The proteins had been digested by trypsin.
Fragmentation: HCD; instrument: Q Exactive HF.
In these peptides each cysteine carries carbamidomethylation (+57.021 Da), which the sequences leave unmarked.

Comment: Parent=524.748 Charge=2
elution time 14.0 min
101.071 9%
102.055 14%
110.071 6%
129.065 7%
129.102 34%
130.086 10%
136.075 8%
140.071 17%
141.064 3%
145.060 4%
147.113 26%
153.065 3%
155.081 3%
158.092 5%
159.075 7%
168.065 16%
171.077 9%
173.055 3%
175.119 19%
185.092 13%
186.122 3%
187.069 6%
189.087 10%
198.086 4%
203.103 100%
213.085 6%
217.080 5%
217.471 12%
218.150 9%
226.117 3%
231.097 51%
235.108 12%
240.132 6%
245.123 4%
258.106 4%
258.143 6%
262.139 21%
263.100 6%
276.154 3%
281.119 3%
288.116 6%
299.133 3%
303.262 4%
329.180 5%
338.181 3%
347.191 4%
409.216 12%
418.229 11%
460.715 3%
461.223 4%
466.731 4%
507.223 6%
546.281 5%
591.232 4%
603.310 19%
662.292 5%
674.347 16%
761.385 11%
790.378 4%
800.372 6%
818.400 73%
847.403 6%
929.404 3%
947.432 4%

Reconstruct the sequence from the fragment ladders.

Taking the precursor at m/z 524.748 with its charge of 2+, we get a neutral mass of 1047.481 Da.

Stepping through the y ions from the C-terminus, beginning from water plus a proton (19.018):
y1 147.113: +128.095 = K
y2 218.150: +71.037 = A
y3 347.191: +129.041 = E
y4 418.229: +71.038 = A
y6 603.310: +185.081 = a mass that would fit A + N, or G + Q
y7 674.347: +71.037 = A
y8 761.385: +87.038 = S
y9 818.400: +57.015 = G
Between the last y ion and the whole peptide (MH+): 230.09 = a mass that would fit E + T

For the b series, read from the N-terminus and start from a proton (1.007):
b2 231.097: +230.090 = a mass that would fit E + T, or M + V
b3 288.116: +57.019 = G

What the steps support is [230.090 Da]GSA[185.081 Da]AEAK; they leave the rest open.

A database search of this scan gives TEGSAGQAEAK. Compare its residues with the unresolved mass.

230.090 Da is TE, whose residues add up to 230.090.
185.081 Da is GQ, whose residues add up to 185.080.
The whole peptide comes to 1047.483 Da, against 1047.481 measured.

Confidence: almost certain, 99%
Peaks accounted for:
  101.071 immonium Q
  102.055 immonium E
  129.065 internal AG
  129.102 y1-H2O
  130.086 y1-NH3
  141.064 internal SA-H2O
  145.060 internal GS
  147.113 y1
  159.075 internal SA
  187.069 internal EG
  203.103 a2
  213.085 b2-H2O
  218.150 y2
  231.097 b2
  288.116 b3
  329.180 y3-H2O
  347.191 y3
  418.229 y4
  603.310 y6
  674.347 y7
  761.385 y8
  818.400 y9